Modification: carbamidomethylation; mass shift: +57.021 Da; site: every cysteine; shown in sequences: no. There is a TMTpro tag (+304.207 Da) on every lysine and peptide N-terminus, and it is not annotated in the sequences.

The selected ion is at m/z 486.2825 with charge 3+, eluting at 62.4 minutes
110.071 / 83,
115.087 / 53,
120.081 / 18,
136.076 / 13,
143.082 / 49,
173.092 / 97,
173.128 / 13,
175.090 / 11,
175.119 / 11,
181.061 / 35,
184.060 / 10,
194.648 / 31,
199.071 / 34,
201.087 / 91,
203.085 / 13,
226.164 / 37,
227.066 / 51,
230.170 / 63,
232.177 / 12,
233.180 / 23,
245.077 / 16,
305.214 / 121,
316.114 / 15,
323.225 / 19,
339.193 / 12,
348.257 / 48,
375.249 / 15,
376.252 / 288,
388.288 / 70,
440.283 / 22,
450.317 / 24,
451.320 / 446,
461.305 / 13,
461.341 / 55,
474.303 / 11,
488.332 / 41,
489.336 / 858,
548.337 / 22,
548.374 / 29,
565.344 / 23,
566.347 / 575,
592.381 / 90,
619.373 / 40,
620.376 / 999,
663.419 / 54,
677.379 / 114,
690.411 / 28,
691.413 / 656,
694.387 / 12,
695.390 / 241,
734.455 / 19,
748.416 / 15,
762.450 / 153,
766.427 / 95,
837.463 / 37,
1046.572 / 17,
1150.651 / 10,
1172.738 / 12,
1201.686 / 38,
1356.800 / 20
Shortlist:
1) ALMAAEDK, probability 99%
Modified residues: only the fixed ones; Formula: C51[13C]14H111N11[15N]4O19S; Backbone bonds with an ion: 7 of 7; Observed mass: 1455.826 Da
Ions assigned: y1 451.32; y1²⁺ 226.16; y2 566.35; y3 695.39; y4 766.43; y5 837.46; b1 376.25; b2 489.34; b3 620.38; b4 691.41; b5 762.45; y2-H2O 548.34; y3-H2O 677.38; y3-H2O²⁺ 339.19; y4-H2O 748.42; a1 348.26; a2 461.34; a3 592.38; a4 663.42; a5 734.46; internal-AA-CO 115.09; internal-AA 143.08; internal-AE-CO 173.09; internal-MA-CO 175.09; internal-AE 201.09; internal-MA 203.09; internal-ED-H2O 227.07; internal-ED 245.08; internal-AED 316.11; intact tag 305.21

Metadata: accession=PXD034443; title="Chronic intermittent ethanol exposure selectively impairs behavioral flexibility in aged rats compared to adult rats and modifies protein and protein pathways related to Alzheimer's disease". The sample under study is from Rattus norvegicus. Conditions of this sample: material: hippocampus; time: young adult (8 weeks old at start); tmt mix: ethanol gavage and water gavage rats; fraction: 4. The enzyme used for digestion was trypsin. Note that the instrument was Q Exactive HF.